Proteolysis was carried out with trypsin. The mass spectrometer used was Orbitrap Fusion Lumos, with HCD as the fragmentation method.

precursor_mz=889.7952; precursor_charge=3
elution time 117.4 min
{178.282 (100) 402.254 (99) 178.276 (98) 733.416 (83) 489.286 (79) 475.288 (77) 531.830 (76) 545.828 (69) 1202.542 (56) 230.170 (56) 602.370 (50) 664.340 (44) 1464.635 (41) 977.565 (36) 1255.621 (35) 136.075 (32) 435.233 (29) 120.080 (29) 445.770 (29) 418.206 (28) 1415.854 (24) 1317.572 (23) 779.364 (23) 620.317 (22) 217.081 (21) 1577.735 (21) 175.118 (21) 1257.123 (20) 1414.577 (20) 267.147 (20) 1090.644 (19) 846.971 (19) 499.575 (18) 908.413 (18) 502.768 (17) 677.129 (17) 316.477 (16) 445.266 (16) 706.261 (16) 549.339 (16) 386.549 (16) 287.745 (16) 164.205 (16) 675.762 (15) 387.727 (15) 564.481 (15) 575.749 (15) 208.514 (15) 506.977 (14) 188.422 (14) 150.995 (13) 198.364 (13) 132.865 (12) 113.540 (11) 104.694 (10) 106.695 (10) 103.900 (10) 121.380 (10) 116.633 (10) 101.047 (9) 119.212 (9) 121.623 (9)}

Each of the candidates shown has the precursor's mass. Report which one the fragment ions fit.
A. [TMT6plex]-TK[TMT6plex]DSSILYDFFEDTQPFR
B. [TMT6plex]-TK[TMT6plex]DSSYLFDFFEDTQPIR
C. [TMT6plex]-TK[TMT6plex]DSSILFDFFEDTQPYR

C, peptide [TMT6plex]-TK[TMT6plex]DSSILFDFFEDTQPYR.

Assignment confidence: 0.99
Interpreted peaks:
120.080: imm F
136.075: imm Y
175.118: y1
217.081: internal DT
230.170: intact tag
402.254: b3^2
418.206: y3-NH3
435.233: y3
445.770: b4^2
489.286: b5^2
545.828: b6^2
602.370: b7^2
664.340: y5
733.416: b9^2
779.364: y6
908.413: y7
977.565: b5
1090.644: b6
1202.542: y9
1317.572: y10
1464.635: y11
1577.735: y12